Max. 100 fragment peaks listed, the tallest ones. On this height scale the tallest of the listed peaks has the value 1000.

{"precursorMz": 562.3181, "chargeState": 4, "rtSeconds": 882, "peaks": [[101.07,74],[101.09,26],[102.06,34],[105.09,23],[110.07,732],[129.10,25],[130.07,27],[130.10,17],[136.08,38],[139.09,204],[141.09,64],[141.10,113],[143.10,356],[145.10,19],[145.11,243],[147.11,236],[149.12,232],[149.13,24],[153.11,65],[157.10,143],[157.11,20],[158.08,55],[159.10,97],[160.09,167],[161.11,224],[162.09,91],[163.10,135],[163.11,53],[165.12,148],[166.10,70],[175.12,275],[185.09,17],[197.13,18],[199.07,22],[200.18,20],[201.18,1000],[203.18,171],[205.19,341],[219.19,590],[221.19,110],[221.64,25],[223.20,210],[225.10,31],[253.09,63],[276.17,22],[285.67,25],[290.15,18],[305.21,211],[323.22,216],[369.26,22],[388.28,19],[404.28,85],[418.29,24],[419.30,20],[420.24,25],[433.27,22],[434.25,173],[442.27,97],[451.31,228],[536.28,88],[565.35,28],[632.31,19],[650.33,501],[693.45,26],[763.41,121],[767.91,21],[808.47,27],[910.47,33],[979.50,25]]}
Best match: [iTRAQ8plex]-ETDIFSHDK[iTRAQ8plex]NK[iTRAQ8plex]
Conf.: 99%
PTMs: an iTRAQ 8-plex tag on the N-terminus, an iTRAQ 8-plex tag on K9 and an iTRAQ 8-plex tag on K11 | Chemical formula: C78[13C]21H160N25[15N]3O30 | Backbone bonds with an ion: 6 of 10 | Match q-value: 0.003 | Observed mass: 2245.243 Da | Order not shown by the fragments: T2-D3, S6-K9
Fragment ions:
102.06 → imm(E)
110.07 → imm(H)
305.21 → whole tag
434.25 → b1
451.31 → y1
565.35 → y2
632.31 → b3-H2O
650.33 → b3
763.41 → b4
910.47 → b5
979.50 → b6-H2O

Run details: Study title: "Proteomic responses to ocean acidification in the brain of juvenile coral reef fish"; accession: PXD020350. Sample origin: Acanthochromis polyacanthus. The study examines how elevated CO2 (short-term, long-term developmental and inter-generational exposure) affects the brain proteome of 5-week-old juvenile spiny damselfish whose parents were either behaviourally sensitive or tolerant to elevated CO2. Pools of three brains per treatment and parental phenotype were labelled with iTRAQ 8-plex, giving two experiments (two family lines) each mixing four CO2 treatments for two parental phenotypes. Recorded for this sample: material: whole brain; time: juvenile, 5 weeks old; extract: protein, tryptic peptides, SCX fractionated; mixed channels: control and elevated CO2 (short-term, long-term, inter-generational) for sensitive and tolerant parental phenotypes. The enzyme used for digestion was trypsin. Instrument of acquisition: Q Exactive HF.